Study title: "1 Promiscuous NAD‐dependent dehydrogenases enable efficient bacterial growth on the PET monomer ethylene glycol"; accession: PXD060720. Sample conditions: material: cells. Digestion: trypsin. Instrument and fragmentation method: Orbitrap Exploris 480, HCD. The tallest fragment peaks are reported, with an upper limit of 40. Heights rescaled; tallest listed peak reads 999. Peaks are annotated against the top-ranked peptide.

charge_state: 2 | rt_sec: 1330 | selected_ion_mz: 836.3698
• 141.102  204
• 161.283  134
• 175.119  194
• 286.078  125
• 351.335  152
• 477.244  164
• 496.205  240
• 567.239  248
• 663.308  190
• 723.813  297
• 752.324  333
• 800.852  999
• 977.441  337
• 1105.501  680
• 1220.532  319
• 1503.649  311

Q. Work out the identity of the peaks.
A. y1 175.119, y4 477.244, y6 663.308, y8 977.441, y9 1105.501, y10 1220.532, y12++ 723.813, y13 1503.649, y13++ 752.324, y14++ 800.852, b6 567.239, a2 141.102, internal PGPEN(deam) 496.205

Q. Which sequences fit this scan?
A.
* APGPEN(deam)QWQGENTSR, 0.99